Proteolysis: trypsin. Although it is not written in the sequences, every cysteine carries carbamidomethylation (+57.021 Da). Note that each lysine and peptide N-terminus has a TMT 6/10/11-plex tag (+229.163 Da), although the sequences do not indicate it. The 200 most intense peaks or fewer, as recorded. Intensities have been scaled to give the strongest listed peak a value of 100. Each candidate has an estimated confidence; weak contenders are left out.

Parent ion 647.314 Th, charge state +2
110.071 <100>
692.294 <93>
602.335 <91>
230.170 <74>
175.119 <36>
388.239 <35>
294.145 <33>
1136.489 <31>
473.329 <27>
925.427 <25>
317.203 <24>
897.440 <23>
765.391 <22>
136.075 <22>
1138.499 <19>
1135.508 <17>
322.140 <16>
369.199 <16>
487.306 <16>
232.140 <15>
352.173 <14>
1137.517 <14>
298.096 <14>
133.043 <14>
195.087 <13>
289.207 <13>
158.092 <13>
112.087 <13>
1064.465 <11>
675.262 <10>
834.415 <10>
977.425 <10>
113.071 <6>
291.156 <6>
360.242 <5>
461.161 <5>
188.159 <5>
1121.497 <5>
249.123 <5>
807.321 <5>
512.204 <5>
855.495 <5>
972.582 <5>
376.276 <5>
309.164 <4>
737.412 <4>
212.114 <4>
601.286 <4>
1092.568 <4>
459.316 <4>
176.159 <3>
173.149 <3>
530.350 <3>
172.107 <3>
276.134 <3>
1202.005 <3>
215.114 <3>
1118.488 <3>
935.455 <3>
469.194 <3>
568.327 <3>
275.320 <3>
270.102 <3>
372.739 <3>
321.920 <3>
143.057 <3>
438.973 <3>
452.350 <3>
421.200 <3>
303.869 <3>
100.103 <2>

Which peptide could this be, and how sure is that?
SAVDYCHGR - high

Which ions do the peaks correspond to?
  175.12 y1
  232.14 y2
  369.20 y3
  692.29 y5
  807.32 y6
  977.43 y8
  317.20 b1
  388.24 b2
  487.31 b3
  602.34 b4
  765.39 b5
  925.43 b6
  158.09 y1-NH3
  215.11 y2-NH3
  352.17 y3-NH3
  512.20 y4-NH3
  675.26 y5-NH3
  289.21 a1
  360.24 a2
  459.32 a3
  195.09 int(HG)
  270.10 int(CH-CO)
  298.10 int(CH)
  461.16 int(YCH)
  110.07 imm(H)
  112.09 imm(R-NH3)
  133.04 imm(C(cam))
  136.08 imm(Y)
  230.17 whole tag

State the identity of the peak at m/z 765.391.
m/z 765.391 represents b5, namely the first 5 residues (SAVDY), charge 1+.

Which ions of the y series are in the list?
y1, y2, y3, y5, y6 and y8.

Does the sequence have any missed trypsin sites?
None.